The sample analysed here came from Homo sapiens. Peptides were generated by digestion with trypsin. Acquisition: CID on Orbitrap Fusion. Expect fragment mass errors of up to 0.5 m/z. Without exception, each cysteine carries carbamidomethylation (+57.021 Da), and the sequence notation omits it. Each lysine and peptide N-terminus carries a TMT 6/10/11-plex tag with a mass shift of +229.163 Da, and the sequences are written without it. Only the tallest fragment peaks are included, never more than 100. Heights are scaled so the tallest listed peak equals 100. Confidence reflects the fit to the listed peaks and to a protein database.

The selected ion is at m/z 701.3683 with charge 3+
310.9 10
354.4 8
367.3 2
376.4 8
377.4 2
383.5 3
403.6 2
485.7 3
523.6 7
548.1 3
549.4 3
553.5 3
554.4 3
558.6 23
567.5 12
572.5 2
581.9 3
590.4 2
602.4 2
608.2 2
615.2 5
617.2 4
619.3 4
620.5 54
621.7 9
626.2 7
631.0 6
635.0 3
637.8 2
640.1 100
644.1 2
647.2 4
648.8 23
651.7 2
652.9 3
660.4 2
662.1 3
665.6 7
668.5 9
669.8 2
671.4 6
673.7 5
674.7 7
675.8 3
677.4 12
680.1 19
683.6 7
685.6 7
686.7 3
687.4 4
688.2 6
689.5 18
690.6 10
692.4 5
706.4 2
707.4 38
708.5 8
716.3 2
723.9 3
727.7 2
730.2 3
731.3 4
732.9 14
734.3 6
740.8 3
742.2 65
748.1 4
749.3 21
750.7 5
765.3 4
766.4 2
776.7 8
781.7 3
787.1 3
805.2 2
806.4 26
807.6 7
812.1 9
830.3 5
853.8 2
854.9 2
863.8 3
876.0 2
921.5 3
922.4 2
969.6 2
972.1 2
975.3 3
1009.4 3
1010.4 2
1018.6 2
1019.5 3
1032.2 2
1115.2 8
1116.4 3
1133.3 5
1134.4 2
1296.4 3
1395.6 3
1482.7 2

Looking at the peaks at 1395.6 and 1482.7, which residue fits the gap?
The two peaks differ by 87.1; this matches serine (S), residue mass 87.0.

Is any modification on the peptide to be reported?
Yes. Modification entry: oxidation on M1.

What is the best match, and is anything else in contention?
M(ox)GDVTPEGTYVSPFK (0.99)

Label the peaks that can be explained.
b10-18^2 640.1, b12^2 742.2, y3 620.5, y4 707.4, y5 806.4, b10^2 648.8, b9-18^2 558.6, b5 749.3, y4-18 or b11-18^2 689.5, b12-18^2 732.9, y10^2 677.4, b9^2 567.5, y3^2 310.9, y10-18^2 668.5, y1 376.4, y4 iso1 708.5, y5 iso1 807.6, b5-18 731.3, b3 549.4, b11 1395.6, b12 1482.7, y6 969.6, y3-18 602.4, y1 iso1 377.4

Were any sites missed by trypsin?
Zero.